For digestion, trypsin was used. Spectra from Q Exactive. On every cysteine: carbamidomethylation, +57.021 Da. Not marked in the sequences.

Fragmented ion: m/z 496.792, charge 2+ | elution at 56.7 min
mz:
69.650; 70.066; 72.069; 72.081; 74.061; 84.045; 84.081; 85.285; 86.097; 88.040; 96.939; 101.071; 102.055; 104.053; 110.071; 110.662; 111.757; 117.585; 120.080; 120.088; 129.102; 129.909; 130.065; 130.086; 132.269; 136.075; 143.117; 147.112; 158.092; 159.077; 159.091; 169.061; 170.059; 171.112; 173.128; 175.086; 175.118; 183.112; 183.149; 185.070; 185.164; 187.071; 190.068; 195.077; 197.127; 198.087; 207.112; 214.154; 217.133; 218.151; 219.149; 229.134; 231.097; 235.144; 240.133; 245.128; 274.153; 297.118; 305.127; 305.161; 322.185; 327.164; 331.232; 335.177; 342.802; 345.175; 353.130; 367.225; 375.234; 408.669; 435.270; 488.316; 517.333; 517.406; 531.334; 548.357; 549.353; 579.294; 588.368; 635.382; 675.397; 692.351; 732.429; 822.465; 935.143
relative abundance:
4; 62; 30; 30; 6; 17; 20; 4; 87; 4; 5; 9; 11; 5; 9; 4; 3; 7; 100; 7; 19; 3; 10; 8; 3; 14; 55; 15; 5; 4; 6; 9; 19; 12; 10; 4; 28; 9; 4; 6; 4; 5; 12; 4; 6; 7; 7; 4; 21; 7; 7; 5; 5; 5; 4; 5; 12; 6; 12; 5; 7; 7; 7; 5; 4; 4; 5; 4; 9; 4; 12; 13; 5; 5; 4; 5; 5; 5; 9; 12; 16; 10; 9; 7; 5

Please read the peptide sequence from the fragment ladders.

The precursor m/z of 496.792 at charge 2+ translates to a neutral mass of 991.569 Da.

For the y series, read from the C-terminus and start from water plus a proton (19.018):
y1 147.112: +128.094 = K
y2 218.151: +71.039 = A
y3 331.232: +113.081 = L/I
y5 517.333: +186.101 = perhaps S + V (order unknown)
y6 588.368: +71.035 = A
y7 675.397: +87.029 = S
y8 822.465: +147.068 = F
Last y ion to MH+: 170.11 = perhaps A + V, or G + L/I (order unknown)

Combined: [170.11 Da]FSA[186.101 Da]LAK. These steps give only the mass of each gap. Leu and Ile weigh the same, so both are written L.

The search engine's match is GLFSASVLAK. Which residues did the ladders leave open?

The gap of 170.11 is GL, calculated 170.106.
The gap of 186.101 is SV, calculated 186.100.
The whole peptide comes to 991.570 Da, against 991.569 measured.

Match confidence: 99%
Identified fragments: immonium V = 72.081; immonium K-NH3 = 84.081; immonium L/I = 86.097; immonium F = 120.080; y1-H2O = 129.102; y1-NH3 = 130.086; a2 = 143.117; y1 = 147.112; b2 = 171.112; y2 = 218.151; y3 = 331.232; int(SASV) = 345.175; y5 = 517.333; y6 = 588.368; y7 = 675.397; y8 = 822.465